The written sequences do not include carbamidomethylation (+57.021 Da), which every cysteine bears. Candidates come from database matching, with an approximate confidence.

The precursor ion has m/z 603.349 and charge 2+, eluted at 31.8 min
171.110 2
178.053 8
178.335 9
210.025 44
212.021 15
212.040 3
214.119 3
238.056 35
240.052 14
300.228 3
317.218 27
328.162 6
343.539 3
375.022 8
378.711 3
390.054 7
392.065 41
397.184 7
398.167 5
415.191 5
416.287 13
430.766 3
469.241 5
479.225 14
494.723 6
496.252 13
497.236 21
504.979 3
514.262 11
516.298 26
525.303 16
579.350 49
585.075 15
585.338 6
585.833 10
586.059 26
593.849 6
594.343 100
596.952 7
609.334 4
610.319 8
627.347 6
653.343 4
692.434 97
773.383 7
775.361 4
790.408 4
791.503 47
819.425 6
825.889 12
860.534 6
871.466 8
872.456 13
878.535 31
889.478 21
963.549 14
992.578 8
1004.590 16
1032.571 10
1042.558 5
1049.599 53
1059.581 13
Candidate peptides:
1) GVGNSVIYVGLK, probability 99%
Theoretical neutral mass: 1204.6816 Da | Bond coverage: 9 of 11 | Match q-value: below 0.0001 | Source protein: Phosphoribosylformylglycinamidine synthase subunit PurL (purL, P65900) | Position in protein: 206-217 | Order not shown by the fragments: G1-V2, G10-L11
Matched peaks:
214.119 → b3
317.218 → y3
328.162 → b4
397.184 → b5-H2O
398.167 → b5-NH3
415.191 → b5
416.287 → y4
430.766 → y8-H2O 2+
496.252 → b6-H2O
497.236 → b6-NH3
514.262 → b6
516.298 → y10-H2O 2+
525.303 → y10 2+
579.350 → y5
594.343 → p-H2O 2+
609.334 → b7-H2O
610.319 → b7-NH3
627.347 → b7
692.434 → y6
773.383 → b8-NH3
790.408 → b8
791.503 → y7
871.466 → b9-H2O
872.456 → b9-NH3
878.535 → y8
889.478 → b9
992.578 → y9
1032.571 → y10-NH3
1042.558 → b11-NH3
1049.599 → y10
1059.581 → b11

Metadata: Sample source (organism): Staphylococcus aureus. Activity-based protein profiling was used to find active retaining glycosidases in methicillin-resistant Staphylococcus aureus as possible drug targets. Live USA300 JE2 cells were labelled with a cocktail of three biotinylated glycosidase probes or with DMSO vehicle, in three biological replicates, and the probe-bound proteins were enriched on streptavidin and identified by LC-MS/MS. Candidate enzymes were then tested by CRISPRi silencing for growth, biofilm formation and virulence. Sample details: strain: USA300 JE2; material: cells; medium: tryptic soy agar with 100 mM MgCl2; time: 24 h growth; extract: streptavidin enrichment of probe-labelled proteins. Peptides were produced with trypsin as the protease. Tandem mass spectra were obtained on LTQ Orbitrap by means of CID fragmentation.